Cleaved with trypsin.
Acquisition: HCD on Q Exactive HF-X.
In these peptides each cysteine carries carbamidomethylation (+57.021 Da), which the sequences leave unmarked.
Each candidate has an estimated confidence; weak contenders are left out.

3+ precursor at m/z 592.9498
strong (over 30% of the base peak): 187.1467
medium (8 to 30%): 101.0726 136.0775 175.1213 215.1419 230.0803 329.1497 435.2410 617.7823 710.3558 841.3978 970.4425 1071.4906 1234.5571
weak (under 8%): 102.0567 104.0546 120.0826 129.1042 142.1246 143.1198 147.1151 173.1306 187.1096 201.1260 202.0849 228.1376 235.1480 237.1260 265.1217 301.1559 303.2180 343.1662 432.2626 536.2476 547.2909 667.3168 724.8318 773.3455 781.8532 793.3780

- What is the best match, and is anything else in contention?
  TLNDVYTEMYDEKR
How sure: 99%

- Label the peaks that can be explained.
  y1+ (175.1213) | y2+ (303.2180) | y3+ (432.2626) | y4+ (547.2909) | y5+ (710.3558) | y6+ (841.3978) | y7+ (970.4425) | y8+ (1071.4906) | y8++ (536.2476) | y9+ (1234.5571) | y9++ (617.7823) | y10++ (667.3168) | y11++ (724.8318) | y12++ (781.8532) | b2+ (215.1419) | y12-NH3++ (773.3455) | a2+ (187.1467) | ND-CO internal (202.0849) | LN internal (228.1376) | ND internal (230.0803) | YT-CO internal (237.1260) | YT internal (265.1217) | NDV internal (329.1497) | LND internal (343.1662) | immonium E (102.0567) | immonium M (104.0546) | immonium Y (136.0775)

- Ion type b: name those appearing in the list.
  b2.

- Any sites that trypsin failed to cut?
  Uncut after K13; total 1.